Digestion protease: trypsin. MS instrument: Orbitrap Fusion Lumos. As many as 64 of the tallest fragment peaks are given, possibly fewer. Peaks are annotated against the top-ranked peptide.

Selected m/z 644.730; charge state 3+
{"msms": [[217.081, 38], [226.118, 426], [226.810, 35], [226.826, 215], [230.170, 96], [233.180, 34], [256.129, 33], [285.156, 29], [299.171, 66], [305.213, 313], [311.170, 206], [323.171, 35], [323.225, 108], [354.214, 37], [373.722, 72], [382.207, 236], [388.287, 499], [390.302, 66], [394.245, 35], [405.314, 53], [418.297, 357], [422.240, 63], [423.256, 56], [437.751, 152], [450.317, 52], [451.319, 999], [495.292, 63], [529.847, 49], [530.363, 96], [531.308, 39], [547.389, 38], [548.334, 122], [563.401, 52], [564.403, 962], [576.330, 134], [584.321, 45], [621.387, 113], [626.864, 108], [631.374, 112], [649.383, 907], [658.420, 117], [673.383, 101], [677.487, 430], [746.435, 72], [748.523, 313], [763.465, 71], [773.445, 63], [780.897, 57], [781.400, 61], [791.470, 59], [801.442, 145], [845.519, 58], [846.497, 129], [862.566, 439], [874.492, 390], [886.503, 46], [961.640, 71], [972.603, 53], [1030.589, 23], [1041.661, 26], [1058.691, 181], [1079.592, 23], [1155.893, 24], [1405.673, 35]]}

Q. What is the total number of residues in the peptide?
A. 12 residues long.

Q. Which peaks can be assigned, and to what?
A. {"451.32": "y1", "564.40": "y2", "677.49": "y3", "748.52": "y4", "862.57": "y5", "961.64": "y6", "1058.69": "y7", "529.85": "y7^2", "217.08": "b2", "649.38": "b3", "746.44": "b4", "373.72": "b4^2", "874.49": "b5", "437.75": "b5^2", "1041.66": "y7-NH3", "631.37": "b3-H2O", "584.32": "b8-NH3^2", "621.39": "a3", "846.50": "a5", "226.12": "internal PQ", "285.16": "internal VNA", "299.17": "internal NAL", "311.17": "internal PVN", "323.17": "internal PQP", "382.21": "internal PVNA", "422.24": "internal PQPV", "495.29": "internal PVNAL", "530.36": "internal K(tmtpro)P", "548.33": "internal DK(tmtpro)", "658.42": "internal K(tmtpro)PQ", "773.45": "internal DK(tmtpro)PQ", "305.21": "cleaved tag"}

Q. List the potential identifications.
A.
#1 TDK(tmtpro)PQPVNALLK(tmtpro), probability 0.99